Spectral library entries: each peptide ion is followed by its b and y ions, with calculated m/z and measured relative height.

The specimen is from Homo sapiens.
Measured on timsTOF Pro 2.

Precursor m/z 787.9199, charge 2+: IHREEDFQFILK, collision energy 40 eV
260.197 133 y2
407.251 480 b3
520.349 999 y4
648.408 506 y5
780.363 559 b6
795.476 706 y6
927.432 160 b7
1055.490 573 b8
1202.559 133 b9
1315.643 333 b10
1324.690 879 y10

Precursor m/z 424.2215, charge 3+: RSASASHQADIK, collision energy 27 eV
356.193 999 y6++
402.210 294 b4
413.202 285 b8++
446.261 84 y4
448.720 185 b9++
473.247 411 b5
506.234 411 b10++
514.262 84 y10++
560.279 672 b6
697.338 479 b7

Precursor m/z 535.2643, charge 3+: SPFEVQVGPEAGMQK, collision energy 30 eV
332.160 383 y6++
332.160 408 b3
380.687 216 y7++
406.212 416 y3
409.197 475 y8++
461.203 899 b4
463.233 341 y4
534.270 682 y5
560.271 999 b5
663.313 400 y6
688.330 425 b6
760.366 716 y7
787.398 441 b7
817.387 391 y8
844.420 208 b8
916.456 766 y9

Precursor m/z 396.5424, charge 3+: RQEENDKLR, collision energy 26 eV
285.167 330 b2
288.203 350 y2
414.210 546 b3
416.298 659 y3
516.259 999 y8++
531.325 330 y4
543.252 258 b4
645.368 371 y5

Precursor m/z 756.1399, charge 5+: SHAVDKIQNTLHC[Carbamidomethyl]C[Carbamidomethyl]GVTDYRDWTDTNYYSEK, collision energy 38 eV
296.135 999 b3
363.187 200 y3
510.231 699 b5
526.251 579 y4
604.325 200 b11++
870.879 559 y13++
993.511 440 b9
1344.702 440 b12

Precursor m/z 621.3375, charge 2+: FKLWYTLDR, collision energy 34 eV
276.171 163 b2
290.146 241 y2
389.255 391 b3
403.230 163 y3
504.278 420 y4
575.334 78 b4
667.341 986 y5
738.397 69 b5
853.420 999 y6
966.504 695 y7
1094.599 69 y8

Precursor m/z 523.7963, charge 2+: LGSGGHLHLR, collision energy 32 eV
258.145 153 b3
288.203 289 y2
425.262 999 y3
509.247 464 b6
538.346 972 y4
622.331 202 b7
675.405 371 y5
732.426 306 y6
759.390 317 b8
789.448 551 y7
872.474 328 b9
876.480 633 y8
933.501 371 y9

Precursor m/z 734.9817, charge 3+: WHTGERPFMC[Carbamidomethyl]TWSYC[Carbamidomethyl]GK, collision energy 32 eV
324.146 909 b2
364.165 288 y3
400.673 414 y6++
425.193 279 b3
432.709 432 b7++
527.228 270 y4
531.213 558 y8++
571.764 198 b9++
614.260 531 y5
651.779 792 b10++
796.844 90 y12++
800.340 108 y6
838.858 225 b13++
861.365 729 y13++
889.876 504 y14++
940.400 999 y15++
1000.405 324 b15++
1008.929 351 y16++
1192.458 333 y9

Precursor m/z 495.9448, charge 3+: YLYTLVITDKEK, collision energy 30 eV
277.155 642 b2
404.250 999 y3
440.218 224 b3
473.284 260 y8++
519.277 303 y4
541.266 236 b4
605.340 285 y10++
620.325 678 y5
654.350 133 b5
670.361 97 b11++
733.409 363 y6
753.418 212 b6
832.477 133 y7
945.562 61 y8
1046.609 164 y9

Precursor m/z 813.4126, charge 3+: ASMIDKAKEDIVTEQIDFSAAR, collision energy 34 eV
290.117 465 b3
317.193 346 y3
359.184 208 b7++
403.201 237 b4
404.225 307 y4
454.235 425 y8++
518.228 247 b5
518.757 287 y9++
545.266 406 b10++
551.294 336 y5
569.280 544 y10++
601.808 643 b11++
618.815 445 y11++
646.323 99 b6
651.342 791 b12++
666.321 959 y6
701.866 475 b13++
717.360 99 b7
766.387 297 b14++
779.405 208 y7
830.417 445 b15++
886.959 514 b16++
907.463 633 y8
944.472 119 b17++
974.498 198 b9
1036.506 435 y9
1089.525 99 b10
1137.553 999 y10
1140.581 218 y20++
1202.609 247 b11
1236.622 346 y11
1301.677 99 b12
1402.725 218 b13

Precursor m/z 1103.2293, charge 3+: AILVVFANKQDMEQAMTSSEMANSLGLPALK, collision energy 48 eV
260.197 479 y2
298.213 402 b3
397.281 645 b4
428.287 999 y4
496.349 312 b5
541.371 160 y5
598.392 375 y6
600.343 409 b11++
643.418 187 b6
711.476 139 y7
714.455 173 b7
730.384 395 b13++
759.895 76 y15++
794.414 298 b14++
798.508 368 y8
829.932 493 b15++
895.452 278 b16++
912.551 76 y9
945.976 333 b17++
956.593 278 b9
983.588 278 y10
1084.651 319 b10
1114.629 194 y11
1163.050 389 b21++
1198.568 83 b22++
1199.678 69 b11
1243.672 416 y12
1297.617 236 y24++
1299.106 146 b24++
1330.703 69 y13
1330.719 402 b12
1384.159 76 b26++
1406.669 160 y26++
1417.736 201 y14
1459.761 180 b13
1518.783 104 y15
1587.820 69 b14
1658.857 69 b15